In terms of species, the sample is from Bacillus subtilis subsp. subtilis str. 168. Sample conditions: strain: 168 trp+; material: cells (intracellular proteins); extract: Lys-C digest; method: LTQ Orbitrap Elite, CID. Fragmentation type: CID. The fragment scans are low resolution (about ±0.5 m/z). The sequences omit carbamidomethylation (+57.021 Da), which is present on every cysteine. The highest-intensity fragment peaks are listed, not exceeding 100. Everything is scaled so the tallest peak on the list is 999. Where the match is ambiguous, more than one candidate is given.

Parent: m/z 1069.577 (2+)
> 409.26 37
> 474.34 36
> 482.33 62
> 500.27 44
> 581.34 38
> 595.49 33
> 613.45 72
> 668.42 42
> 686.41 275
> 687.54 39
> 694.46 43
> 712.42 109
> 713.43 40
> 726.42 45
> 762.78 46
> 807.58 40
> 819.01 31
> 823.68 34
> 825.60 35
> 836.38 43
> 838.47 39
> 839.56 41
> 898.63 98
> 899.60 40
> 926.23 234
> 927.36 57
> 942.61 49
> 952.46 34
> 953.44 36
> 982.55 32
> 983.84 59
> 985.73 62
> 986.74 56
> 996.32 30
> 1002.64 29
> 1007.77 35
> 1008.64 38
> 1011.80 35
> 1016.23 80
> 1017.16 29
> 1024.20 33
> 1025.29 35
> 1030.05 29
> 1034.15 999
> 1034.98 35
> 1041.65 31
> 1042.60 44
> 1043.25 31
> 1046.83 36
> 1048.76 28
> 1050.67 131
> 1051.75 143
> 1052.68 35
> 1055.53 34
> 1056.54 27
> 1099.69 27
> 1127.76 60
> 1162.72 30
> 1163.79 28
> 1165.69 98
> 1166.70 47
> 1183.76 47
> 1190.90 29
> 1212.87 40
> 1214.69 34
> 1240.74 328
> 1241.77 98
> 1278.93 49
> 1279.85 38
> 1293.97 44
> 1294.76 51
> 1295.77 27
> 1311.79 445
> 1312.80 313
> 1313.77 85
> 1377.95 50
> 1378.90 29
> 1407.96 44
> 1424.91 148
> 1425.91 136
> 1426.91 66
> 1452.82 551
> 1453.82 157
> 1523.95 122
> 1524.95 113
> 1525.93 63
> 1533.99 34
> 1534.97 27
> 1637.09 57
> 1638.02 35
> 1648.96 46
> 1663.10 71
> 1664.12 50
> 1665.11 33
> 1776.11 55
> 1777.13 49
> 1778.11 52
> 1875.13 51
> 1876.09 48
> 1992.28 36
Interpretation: [+26.0157]-VEVIGCSRSLLPDPVETLK (confidence 0.85)
Theoretical neutral mass: 2137.1453 Da; Matched intensity: 24%; Bonds covered: 5 of 18; Protein's organism: Bacillus subtilis; Precursor neutral mass: 2137.139 Da; Order not shown by the fragments: V1-L10, P12-D13, P14-V15, E16-L18
Labelled peaks: 686.41 (y6), 898.63 (y8), 1127.76 (b10), 1240.74 (b11), 1452.82 (b13), 1648.96 (b15), 1992.28 (b18), 668.42 (y6-H2O), 1099.69 (a10), 1424.91 (a13), 687.54 (y6 iso1), 1241.77 (b11 iso1), 1453.82 (b13 iso1)